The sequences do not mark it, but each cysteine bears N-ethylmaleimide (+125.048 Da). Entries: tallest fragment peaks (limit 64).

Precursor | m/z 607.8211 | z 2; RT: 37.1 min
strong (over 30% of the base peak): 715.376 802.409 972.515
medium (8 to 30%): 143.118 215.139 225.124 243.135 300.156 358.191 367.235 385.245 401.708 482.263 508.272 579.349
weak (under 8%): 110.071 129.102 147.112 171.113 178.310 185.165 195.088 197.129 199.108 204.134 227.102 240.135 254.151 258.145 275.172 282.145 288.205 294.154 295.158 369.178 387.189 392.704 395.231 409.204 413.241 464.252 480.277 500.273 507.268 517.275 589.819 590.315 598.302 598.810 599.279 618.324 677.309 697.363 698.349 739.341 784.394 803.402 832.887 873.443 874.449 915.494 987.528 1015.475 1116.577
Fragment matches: [(147.112, "y1 +K"), (204.134, "y2 +G"), (275.172, "y3 +A"), (517.275, "y6 +GNA"), (618.324, "y7 +T"), (715.376, "y8 +P"), (358.191, "y8^2+"), (802.409, "y9 +S"), (401.708, "y9^2+"), (915.494, "y10 +I"), (972.515, "y11 +G"), (243.135, "b2 +Q(deam)L"), (300.156, "b3 +G"), (413.241, "b4 +I"), (500.273, "b5 +S"), (129.102, "y1-H2O"), (258.145, "y3-NH3"), (697.363, "y8-H2O"), (698.349, "y8-NH3"), (784.394, "y9-H2O"), (392.704, "y9-H2O^2+"), (225.124, "b2-H2O"), (282.145, "b3-H2O"), (395.231, "b4-H2O"), (482.263, "b5-H2O"), (215.139, "a2"), (385.245, "a4"), (143.118, "internal LG-CO"), (171.113, "internal LG"), (199.108, "internal PT")]
Candidate: Q(deam)LGISPTGNAAGK (very high, 99%)
PTMs: deamidation on Q1
Elemental formula: C51H87N15O19
Calculated monoisotopic mass: 1213.6303 Da
Mass error: -2.2 ppm
Intensity explained: 70%
Bond coverage: 9 of 12
Neutral mass: 1213.628 Da
Stretches of unproven order: Q1-L2, G8-A10

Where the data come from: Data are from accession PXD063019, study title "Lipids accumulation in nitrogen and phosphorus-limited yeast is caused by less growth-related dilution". Species in the dataset: Yarrowia lipolytica and Rhodotorula toruloides. Experimental condition: strain: IFO0880; material: cells; method: label-free data-dependent acquisition, Orbitrap Fusion Lumos. The enzyme used for digestion was trypsin. Fragmentation type: HCD.